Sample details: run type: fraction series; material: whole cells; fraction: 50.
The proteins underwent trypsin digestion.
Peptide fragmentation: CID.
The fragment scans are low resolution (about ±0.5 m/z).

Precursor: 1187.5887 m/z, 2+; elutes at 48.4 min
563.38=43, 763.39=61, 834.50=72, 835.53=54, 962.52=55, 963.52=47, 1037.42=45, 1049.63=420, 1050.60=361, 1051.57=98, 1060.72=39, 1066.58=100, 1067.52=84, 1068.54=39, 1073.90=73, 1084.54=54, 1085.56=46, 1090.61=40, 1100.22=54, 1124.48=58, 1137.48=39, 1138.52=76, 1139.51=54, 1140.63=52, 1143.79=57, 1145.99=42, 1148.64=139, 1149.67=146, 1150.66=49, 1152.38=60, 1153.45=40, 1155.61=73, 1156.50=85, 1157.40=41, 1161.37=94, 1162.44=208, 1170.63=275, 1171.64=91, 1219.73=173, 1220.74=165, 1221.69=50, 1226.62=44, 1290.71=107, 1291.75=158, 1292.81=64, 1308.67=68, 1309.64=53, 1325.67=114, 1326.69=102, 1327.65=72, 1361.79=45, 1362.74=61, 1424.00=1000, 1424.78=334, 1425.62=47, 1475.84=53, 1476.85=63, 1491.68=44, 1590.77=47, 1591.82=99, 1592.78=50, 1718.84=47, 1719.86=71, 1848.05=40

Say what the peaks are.
563.38 y5, 763.39 y7, 834.50 y8, 962.52 y9, 1049.63 y10, 1148.64 y11, 1219.73 y12, 1290.71 y13, 1361.79 y14, 1475.84 y15, 1590.77 y16, 1718.84 y17, 1084.54 b10, 1155.61 b11, 1226.62 b12, 1325.67 b13, 1066.58 b10-H2O, 1137.48 b11-H2O, 1138.52 b11-NH3, 1308.67 b13-NH3, 1085.56 b10 13C, 1139.51 b11-NH3 13C, 1220.74 y12 13C, 1309.64 b13-NH3 13C, 1326.69 b13 13C

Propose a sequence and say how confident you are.
EVADLQQDNAAAVSQASLLESSK (prob. 99%)

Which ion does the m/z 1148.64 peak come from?
m/z 1148.64 is identified as y11, representing the last 11 residues (VSQASLLESSK), charge 1+.

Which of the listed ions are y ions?
y5, y7, y8, y9, y10, y11, y12, y13, y14, y15, y16 and y17.